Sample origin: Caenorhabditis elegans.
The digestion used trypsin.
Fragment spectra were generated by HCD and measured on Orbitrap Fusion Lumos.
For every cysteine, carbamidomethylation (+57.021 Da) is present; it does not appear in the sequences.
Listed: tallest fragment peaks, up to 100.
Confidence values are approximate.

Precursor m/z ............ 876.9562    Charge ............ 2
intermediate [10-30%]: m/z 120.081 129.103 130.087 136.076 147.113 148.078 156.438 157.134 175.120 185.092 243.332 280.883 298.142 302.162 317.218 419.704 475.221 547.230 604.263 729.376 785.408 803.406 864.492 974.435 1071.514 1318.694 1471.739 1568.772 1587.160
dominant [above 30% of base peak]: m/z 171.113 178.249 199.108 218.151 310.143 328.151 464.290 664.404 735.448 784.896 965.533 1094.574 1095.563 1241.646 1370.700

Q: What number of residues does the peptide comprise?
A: Number of residues: 16.

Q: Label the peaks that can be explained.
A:
147.113: y_1 +K
218.151: y_2 +A
317.218: y_3 +V
464.290: y_4 +F
664.404: y_6 +SL
735.448: y_7 +A
864.492: y_8 +E
965.533: y_9 +T
1094.574: y_10 +E
1241.646: y_11 +F
1370.700: y_12 +E
1471.739: y_13 +T
1568.772: y_14 +P
784.896: y_14++
129.103: y_1-H2O
130.087: y_1-NH3
1071.514: b_10-H2O
157.134: a_2
171.113: int VA
199.108: int PT
310.143: int PTE-H2O
328.151: int PTE
475.221: int PTEF
604.263: int PTEFE
120.081: imm(F)

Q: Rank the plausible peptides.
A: ALPTEFETEASLFVAK [near certain]

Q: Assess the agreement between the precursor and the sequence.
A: With a calculated m/z of 876.9564, the error comes to -0.2 ppm.

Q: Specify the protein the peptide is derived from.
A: Uncharacterized protein (CELE_T21B10.4, Q22625), residues 381 to 396.

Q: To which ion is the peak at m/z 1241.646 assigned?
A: Peak at m/z 1241.646, assigned y_11: the last 11 residues (FETEASLFVAK), charge 1+.